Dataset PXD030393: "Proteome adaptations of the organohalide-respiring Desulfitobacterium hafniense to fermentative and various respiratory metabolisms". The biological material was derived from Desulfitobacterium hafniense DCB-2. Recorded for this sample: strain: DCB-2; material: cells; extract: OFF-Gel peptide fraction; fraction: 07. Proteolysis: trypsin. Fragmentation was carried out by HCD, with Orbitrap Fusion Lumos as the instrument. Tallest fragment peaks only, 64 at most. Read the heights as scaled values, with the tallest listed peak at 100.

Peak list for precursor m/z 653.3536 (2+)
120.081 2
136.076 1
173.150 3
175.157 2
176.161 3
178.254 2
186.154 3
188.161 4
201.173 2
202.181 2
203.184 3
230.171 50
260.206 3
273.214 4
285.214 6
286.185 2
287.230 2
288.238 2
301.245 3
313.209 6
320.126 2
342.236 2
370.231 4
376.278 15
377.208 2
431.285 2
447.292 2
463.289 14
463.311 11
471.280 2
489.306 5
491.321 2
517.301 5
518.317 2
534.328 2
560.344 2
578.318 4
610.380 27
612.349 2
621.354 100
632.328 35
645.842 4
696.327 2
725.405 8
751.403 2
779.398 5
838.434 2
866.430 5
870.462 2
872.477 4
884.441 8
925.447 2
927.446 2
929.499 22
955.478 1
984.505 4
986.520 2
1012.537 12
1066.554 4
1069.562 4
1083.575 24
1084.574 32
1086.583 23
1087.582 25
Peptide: [+229.1629]-M[+15.9949]GFDFSK[+229.1629]
ID confidence: 99%
Modifications: a TMT 6/10/11-plex tag on the N-terminus, oxidation on M1 and a TMT 6/10/11-plex tag on K7; Matched intensity: 55%; From protein: MazG-like family (Dhaf_4933, B8G0J1); Residues: 57-63; Observed mass: 1304.693 Da; Order taken from the database: none
Fragment ions:
* 376.278 = y(1)
* 463.311 = y(2)
* 610.380 = y(3)
* 725.405 = y(4)
* 872.477 = y(5)
* 929.499 = y(6)
* 377.208 = b(1)
* 696.327 = b(4)
* 370.231 = b(2)-64
* 517.301 = b(3)-64
* 632.328 = b(4)-64
* 779.398 = b(5)-64
* 866.430 = b(6)-64
* 621.354 = precursor-64^2
* 120.081 = imm. F
* 230.171 = intact tag